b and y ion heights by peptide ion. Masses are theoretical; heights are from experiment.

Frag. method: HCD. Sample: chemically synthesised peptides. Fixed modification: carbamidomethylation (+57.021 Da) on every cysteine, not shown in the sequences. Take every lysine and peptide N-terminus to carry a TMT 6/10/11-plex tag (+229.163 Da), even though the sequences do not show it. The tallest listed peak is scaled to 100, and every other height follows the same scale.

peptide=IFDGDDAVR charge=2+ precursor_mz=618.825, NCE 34
175.119; 62 [y1+]
274.187; 4 [y2+]
343.254; 46 [b1+]
345.224; 100 [y3+]
460.251; 66 [y4+]
490.323; 13 [b2+]
605.350; 75 [b3+]
632.300; 81 [y6+]
662.371; 5 [b4+]
747.327; 12 [y7+]
777.398; 46 [b5+]
892.425; 84 [b6+]
894.395; 41 [y8+]
963.462; 41 [b7+]
1062.531; 21 [b8+]

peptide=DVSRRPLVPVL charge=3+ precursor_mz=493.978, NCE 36
132.102; 64 [y1+]
231.170; 14 [y2+]
328.223; 41 [y3+]
344.203; 9 [b4++]
345.197; 100 [b1+]
422.254; 23 [b5++]
444.266; 9 [b2+]
470.780; 9 [b6++]
527.322; 59 [b7++]
576.856; 77 [b8++]
625.383; 23 [b9++]
674.917; 27 [b10++]
793.529; 5 [y7+]

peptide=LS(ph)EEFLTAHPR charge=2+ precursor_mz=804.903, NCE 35
175.119; 34 [y1+]
272.172; 100 [y2+]
343.254; 83 [b1+]
409.231; 26 [y3+]
480.268; 22 [y4+]
581.315; 23 [y5+]
639.295; 5 [b3+]
694.399; 18 [y6+]
841.468; 44 [y7+]
915.406; 11 [b5+]
970.510; 26 [y8+]
1028.490; 6 [b6+]
1099.553; 30 [y9+]

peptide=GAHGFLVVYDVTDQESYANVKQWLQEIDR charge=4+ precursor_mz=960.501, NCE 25
175.119; 4 [y1+]
350.192; 17 [b5++]
406.734; 50 [b6++]
456.269; 62 [b7++]
505.803; 50 [b8++]
587.335; 12 [b9++]
644.848; 58 [b10++]
694.382; 21 [b11++]
722.909; 8 [y9++]
744.906; 12 [b12++]
802.420; 8 [b13++]
812.462; 4 [b6+]
829.465; 8 [y11++]
864.983; 8 [y12++]
866.449; 8 [b14++]
911.530; 8 [b7+]
930.970; 8 [b15++]
946.515; 8 [y13++]
960.836; 100 [b22+++]
990.031; 21 [y14++]
1010.598; 8 [b8+]
1054.552; 17 [y15++]
1118.582; 17 [y16++]
1176.095; 29 [y17++]
1226.619; 46 [y18++]
1276.153; 12 [y19++]
1333.667; 25 [y20++]
1415.198; 29 [y21++]
1464.732; 12 [y22++]
1514.267; 4 [y23++]